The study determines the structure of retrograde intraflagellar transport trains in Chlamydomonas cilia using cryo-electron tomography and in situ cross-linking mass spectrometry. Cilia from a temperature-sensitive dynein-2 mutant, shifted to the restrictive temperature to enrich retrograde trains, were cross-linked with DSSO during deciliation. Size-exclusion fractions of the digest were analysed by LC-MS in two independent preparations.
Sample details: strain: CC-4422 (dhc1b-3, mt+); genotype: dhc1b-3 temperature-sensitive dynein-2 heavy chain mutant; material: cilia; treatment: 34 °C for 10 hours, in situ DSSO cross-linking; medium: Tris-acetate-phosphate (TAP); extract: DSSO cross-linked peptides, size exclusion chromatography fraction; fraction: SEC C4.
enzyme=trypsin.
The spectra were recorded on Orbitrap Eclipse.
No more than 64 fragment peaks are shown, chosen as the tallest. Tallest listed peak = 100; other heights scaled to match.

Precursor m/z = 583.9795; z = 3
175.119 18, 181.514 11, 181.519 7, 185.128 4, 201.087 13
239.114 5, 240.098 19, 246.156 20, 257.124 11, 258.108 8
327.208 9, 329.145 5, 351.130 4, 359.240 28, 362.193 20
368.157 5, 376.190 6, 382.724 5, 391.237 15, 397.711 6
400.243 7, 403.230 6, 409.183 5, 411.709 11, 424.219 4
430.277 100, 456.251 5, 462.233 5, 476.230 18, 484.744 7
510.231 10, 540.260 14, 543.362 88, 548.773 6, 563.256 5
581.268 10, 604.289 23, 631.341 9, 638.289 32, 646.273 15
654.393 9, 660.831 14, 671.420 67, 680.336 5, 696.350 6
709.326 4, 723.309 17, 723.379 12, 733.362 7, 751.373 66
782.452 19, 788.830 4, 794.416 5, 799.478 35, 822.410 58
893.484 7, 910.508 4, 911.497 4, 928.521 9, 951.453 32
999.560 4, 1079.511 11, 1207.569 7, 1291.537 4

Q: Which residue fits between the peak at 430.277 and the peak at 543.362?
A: The residue mass of leucine or isoleucine (L/I) is 113.084, which matches the gap of 113.085.

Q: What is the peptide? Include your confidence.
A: AAEHTAGLAEQQLALAR
Conf.: 0.99

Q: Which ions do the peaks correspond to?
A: [(175.12, "y1"), (185.13, "internal-LA"), (201.09, "internal-AE"), (239.11, "internal-HT"), (240.10, "internal-EQ-H2O"), (246.16, "y2"), (257.12, "internal-QQ"), (258.11, "internal-EQ"), (329.15, "internal-AEQ"), (359.24, "y3"), (368.16, "internal-EHT"), (376.19, "b8^2"), (400.24, "y7^2"), (409.18, "b4"), (411.71, "b9^2"), (430.28, "y4"), (456.25, "y8-NH3^2"), (476.23, "b10^2"), (510.23, "b5"), (540.26, "b11^2"), (543.36, "y5"), (563.26, "b6-H2O"), (581.27, "b6"), (604.29, "b12^2"), (638.29, "b7"), (654.39, "y6-NH3"), (660.83, "b13^2"), (671.42, "y6"), (696.35, "b14^2"), (723.38, "a8"), (733.36, "b8-H2O"), (751.37, "b8"), (782.45, "y7-NH3"), (794.42, "a9"), (799.48, "y7"), (822.41, "b9"), (910.51, "y8-H2O"), (911.50, "y8-NH3"), (928.52, "y8"), (951.45, "b10"), (999.56, "y9"), (1079.51, "b11"), (1207.57, "b12")]

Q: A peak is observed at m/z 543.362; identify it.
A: The peak at m/z 543.362 belongs to y5, i.e. the last 5 residues (LALAR), charge 1+.